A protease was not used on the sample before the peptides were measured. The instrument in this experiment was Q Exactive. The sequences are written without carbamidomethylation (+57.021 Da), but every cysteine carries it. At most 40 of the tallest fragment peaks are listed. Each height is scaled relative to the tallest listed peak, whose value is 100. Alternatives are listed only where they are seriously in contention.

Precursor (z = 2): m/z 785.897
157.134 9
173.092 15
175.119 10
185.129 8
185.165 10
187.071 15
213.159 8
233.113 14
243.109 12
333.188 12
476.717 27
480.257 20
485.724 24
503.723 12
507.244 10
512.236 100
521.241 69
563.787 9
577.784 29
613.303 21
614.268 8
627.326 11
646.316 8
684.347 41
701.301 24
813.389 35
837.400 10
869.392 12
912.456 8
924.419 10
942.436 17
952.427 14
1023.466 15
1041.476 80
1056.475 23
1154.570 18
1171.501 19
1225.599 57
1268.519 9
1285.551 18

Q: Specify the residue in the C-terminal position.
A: Aspartate, symbol D.

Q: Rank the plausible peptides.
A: NQAYHSPATALAIVD
Probability correct: 0.99

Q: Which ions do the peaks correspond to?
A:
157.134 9 int AL-CO
173.092 15 int AT
175.119 10 ?
185.129 8 int AL
185.165 10 int IV-CO
187.071 15 ?
213.159 8 int IV
233.113 14 y2
243.109 12 b2
333.188 12 ?
476.717 27 b9-H2O^2
480.257 20 ?
485.724 24 b9^2
503.723 12 ?
507.244 10 ?
512.236 100 b10-H2O^2
521.241 69 b10^2
563.787 9 ?
577.784 29 b11^2
613.303 21 b12^2
614.268 8 b5
627.326 11 ?
646.316 8 ?
684.347 41 ?
701.301 24 b6
813.389 35 ?
837.400 10 ?
869.392 12 b8
912.456 8 ?
924.419 10 ?
942.436 17 ?
952.427 14 b9-H2O
1023.466 15 b10-H2O
1041.476 80 b10
1056.475 23 ?
1154.570 18 b11
1171.501 19 ?
1225.599 57 b12
1268.519 9 ?
1285.551 18 ?

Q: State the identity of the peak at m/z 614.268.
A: That peak, m/z 614.268, is b5: the first 5 residues (NQAYH), charge 1+.